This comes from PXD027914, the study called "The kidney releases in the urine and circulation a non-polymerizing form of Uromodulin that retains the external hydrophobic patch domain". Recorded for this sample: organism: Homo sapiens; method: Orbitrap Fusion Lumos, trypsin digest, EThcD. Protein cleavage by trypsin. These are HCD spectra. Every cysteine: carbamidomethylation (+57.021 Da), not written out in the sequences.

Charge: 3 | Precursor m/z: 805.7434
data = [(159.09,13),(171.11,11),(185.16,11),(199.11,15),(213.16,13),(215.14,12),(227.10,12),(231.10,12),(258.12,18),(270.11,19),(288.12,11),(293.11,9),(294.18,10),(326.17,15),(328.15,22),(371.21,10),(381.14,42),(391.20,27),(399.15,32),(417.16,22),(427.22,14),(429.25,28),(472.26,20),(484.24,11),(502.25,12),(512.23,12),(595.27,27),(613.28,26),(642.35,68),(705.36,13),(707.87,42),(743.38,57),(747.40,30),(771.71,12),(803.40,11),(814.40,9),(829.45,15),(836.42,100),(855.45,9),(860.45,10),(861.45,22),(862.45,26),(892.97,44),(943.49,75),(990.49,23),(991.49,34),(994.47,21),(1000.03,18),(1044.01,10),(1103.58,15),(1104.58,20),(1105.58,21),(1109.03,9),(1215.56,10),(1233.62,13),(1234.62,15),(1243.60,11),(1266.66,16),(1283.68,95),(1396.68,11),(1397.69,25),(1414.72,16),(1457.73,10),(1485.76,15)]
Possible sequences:
1. EGTEITLWAMPVQRPYNPNAK [99%]
Formula: C108H167N29O32S; Calculated mass: 2414.2053 Da; Precursor error: +1.3 ppm; Bonds covered: 10 of 20; Residues whose order the peaks leave open: E1-T3, P11-R14, P15-N17, P18-K21
Peak labels:
- 159.09: imm(W)
- 215.14: int IT
- 231.10: int TE
- 258.12: int WA
- 270.11: b3-H2O
- 288.12: b3
- 371.21: int LWA
- 399.15: b4-H2O
- 417.16: b4
- 429.25: y4
- 472.26: int TLWA
- 502.25: int LWAM
- 512.23: b5-H2O
- 613.28: b6-H2O
- 642.35: y11++
- 707.87: y12++
- 743.38: y13++
- 803.40: y7
- 836.42: y14++
- 892.97: y15++
- 943.49: y16++
- 1000.03: y17++
- 1266.66: y11-NH3
- 1283.68: y11
- 1397.69: y12-NH3
- 1414.72: y12
- 1485.76: y13